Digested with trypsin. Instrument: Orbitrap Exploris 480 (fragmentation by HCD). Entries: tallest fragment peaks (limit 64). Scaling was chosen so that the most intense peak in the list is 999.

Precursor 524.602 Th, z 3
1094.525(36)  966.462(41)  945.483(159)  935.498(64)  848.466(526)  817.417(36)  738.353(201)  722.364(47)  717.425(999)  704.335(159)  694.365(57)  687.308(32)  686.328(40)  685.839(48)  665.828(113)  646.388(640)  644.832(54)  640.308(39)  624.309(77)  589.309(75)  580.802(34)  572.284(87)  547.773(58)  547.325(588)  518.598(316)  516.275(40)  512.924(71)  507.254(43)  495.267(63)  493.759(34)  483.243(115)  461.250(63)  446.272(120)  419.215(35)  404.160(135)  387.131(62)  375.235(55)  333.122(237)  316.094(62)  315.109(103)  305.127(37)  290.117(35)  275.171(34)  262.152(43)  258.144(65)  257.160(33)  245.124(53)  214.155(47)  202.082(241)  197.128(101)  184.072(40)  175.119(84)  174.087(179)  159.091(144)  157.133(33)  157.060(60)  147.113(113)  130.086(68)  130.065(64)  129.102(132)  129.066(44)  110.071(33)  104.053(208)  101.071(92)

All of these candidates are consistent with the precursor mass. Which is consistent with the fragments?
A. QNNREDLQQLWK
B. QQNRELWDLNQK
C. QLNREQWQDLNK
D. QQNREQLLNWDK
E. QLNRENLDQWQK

E, which is QLNRENLDQWQK. b and y ions matched to peaks: 3 for A, 3 for B, 3 for C, 2 for D and 8 for E.

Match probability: 99%
Labelled peaks: a1 = 101.071, y1-H2O = 129.102, y1-NH3 = 130.086, y1 = 147.113, imm W = 159.091, a2 = 214.155, y2-H2O = 257.160, y2-NH3 = 258.144, y2 = 275.171, y3 = 461.250, b8-H2O^2 = 483.243, b4-NH3 = 495.267, p-H2O^3 = 518.598, y4-NH3 = 572.284, y4 = 589.309, b5-NH3 = 624.309, b10-H2O^2 = 640.308, y10^2 = 665.828, y5-H2O = 686.328, y5-NH3 = 687.308, y5 = 704.335, y11^2 = 722.364, b6-NH3 = 738.353, y6 = 817.417, b8-NH3 = 966.462, b9-NH3 = 1094.525
Probable co-eluting peptide: NSMAVTALSR, charge 2, m/z 525.27; its peaks: y1 = 175.119, b2 = 202.082, y2 = 262.152, b3 = 333.122, y3 = 375.235, b4 = 404.160, y4 = 446.272, y6 = 646.388, y7 = 717.425, y8 = 848.466, y9 = 935.498